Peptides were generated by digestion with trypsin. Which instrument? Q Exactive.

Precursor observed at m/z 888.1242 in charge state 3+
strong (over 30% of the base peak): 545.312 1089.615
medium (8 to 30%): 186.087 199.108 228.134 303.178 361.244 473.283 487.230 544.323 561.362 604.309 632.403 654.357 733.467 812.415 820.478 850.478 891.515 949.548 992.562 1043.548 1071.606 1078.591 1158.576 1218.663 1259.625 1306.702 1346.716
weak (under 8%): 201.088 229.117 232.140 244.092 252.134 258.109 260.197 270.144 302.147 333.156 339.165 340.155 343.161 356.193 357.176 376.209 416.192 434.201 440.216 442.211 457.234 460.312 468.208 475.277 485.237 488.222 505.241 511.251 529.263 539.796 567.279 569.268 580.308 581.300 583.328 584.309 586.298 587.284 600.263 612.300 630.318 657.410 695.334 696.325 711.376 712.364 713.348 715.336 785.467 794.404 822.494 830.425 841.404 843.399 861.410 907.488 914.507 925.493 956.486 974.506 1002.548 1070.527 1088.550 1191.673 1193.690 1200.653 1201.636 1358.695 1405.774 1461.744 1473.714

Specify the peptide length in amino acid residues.
Residue count: 27.

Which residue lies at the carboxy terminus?
K (lysine).

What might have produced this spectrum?
GQFTAVEGALNLDGAEPTASTATVTIK
How sure: 0.99
Alternatives: nothing close

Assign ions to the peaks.
b(2)+ (186.09) | int PT (199.11) | int AE (201.09) | int LN (228.13) | int VE (229.12) | int DGA (244.09) | int PTA-H2O (252.13) | int EGA (258.11) | y(2)+ (260.20) | int PTA (270.14) | b(3)+ (333.16) | int NLD (343.16) | int GALN (356.19) | int AVEG (357.18) | y(3)+ (361.24) | b(4)-H2O+ (416.19) | b(4)+ (434.20) | y(4)+ (460.31) | b(5)-H2O+ (487.23) | b(5)+ (505.24) | int PTASTA (529.26) | y(11)++ (545.31) | y(5)+ (561.36) | b(6)-H2O+ (586.30) | b(6)-NH3+ (587.28) | b(6)+ (604.31) | y(6)+ (632.40) | b(7)-H2O+ (715.34) | y(8)+ (820.48) | b(9)-H2O+ (843.40) | b(9)+ (861.41) | y(9)+ (891.52) | b(10)-H2O+ (956.49) | y(10)+ (992.56) | b(11)-H2O+ (1070.53) | y(11)-H2O+ (1071.61) | y(11)+ (1089.62) | y(12)-H2O+ (1200.65) | y(12)+ (1218.66) | y(14)+ (1346.72) | y(15)+ (1461.74)
Likely interfering peptide: RLPSEAPVVELDVTDEEQLAGLAGR [z=3] - y(2)+ (232.14) | y(3)+ (303.18) | y(5)+ (473.28) | y(6)+ (544.32) | b(6)+ (654.36) | y(8)+ (785.47) | b(8)+ (850.48) | y(9)+ (914.51) | b(9)+ (949.55) | y(10)+ (1043.55) | b(10)+ (1078.59) | y(11)+ (1158.58) | b(11)+ (1191.67) | y(12)+ (1259.63) | b(12)+ (1306.70) | y(13)+ (1358.70) | b(13)+ (1405.77) | y(14)+ (1473.71)